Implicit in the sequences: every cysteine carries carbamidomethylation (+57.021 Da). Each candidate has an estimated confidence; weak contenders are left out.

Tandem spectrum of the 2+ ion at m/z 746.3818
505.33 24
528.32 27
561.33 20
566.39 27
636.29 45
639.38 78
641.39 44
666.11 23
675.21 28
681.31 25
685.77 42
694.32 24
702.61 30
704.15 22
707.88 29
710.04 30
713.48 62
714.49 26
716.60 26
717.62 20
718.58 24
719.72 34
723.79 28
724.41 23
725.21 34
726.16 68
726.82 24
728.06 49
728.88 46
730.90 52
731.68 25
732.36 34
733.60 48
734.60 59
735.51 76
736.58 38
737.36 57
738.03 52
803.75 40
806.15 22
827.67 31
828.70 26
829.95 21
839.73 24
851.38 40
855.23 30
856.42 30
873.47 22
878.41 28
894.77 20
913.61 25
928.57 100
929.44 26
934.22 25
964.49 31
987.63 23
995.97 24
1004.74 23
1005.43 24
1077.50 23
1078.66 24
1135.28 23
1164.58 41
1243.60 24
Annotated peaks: 505.33 [y4] | 636.29 [y5] | 639.38 [y11++] | 735.51 [y6] | 736.58 [y6 M+1] | 737.36 [p-H2O++] | 987.63 [b9] | 1077.50 [y9] | 1164.58 [y10]
Proposed peptide: DVLSNDLVMNMLK
Assignment confidence: 0.99
Mods: none | Theoretical neutral mass: 1490.7473 Da | Error: +1.2 ppm | Bonds covered: 6 of 12 | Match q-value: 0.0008 | Observed mass: 1490.749 Da | Order not fixed by the main ion series: D1-V2, N5-L7, N10-K13

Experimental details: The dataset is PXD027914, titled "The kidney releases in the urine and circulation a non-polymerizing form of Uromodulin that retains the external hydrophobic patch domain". Biological source: Homo sapiens. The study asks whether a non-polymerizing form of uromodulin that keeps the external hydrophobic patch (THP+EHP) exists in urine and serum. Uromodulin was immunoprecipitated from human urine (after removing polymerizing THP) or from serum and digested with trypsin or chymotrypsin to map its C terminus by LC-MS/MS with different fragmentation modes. Conditions of this sample: method: Orbitrap Fusion Lumos, trypsin digest, CID. The proteins had been digested by trypsin. Precursors were fragmented using CID. MS2 resolution: low (0.5 m/z tolerance).